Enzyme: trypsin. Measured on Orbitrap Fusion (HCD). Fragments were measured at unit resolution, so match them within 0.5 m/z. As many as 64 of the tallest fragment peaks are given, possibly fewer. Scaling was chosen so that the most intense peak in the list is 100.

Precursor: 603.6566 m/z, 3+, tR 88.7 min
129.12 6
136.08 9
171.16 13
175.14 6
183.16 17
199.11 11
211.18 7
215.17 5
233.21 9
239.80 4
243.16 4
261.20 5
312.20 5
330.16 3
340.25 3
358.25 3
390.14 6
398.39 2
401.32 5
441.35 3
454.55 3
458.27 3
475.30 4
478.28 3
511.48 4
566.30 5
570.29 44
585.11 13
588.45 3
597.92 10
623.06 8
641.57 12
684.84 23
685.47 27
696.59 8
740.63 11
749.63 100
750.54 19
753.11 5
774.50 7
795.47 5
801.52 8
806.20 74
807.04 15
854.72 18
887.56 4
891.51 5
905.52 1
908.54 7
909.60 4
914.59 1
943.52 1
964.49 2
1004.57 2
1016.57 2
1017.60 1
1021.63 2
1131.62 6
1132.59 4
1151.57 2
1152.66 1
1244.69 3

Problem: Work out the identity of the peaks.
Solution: {"y1": 175.14, "y3": 478.28, "y3^2": 239.80, "y7": 908.54, "y8": 1021.63, "y8^2": 511.48, "y9^2": 585.11, "y11^2": 684.84, "y12^2": 749.63, "y13^2": 806.20, "y14^2": 854.72, "y14^3": 570.29, "b2": 199.11, "b3": 312.20, "b4": 441.35, "y7-NH3": 891.51, "y8-NH3": 1004.57, "y12-H2O^2": 740.63, "a2": 171.16, "y10^2 or b6": 641.57, "precursor-H2O^3": 597.92, "y7 M+1": 909.60}

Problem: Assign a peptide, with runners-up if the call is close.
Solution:
#1 TPIESLFIEATERFR (99%)

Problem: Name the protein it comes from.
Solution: Unconventional myosin-IXb (Myo9b, Q9QY06), residues 1489 to 1503.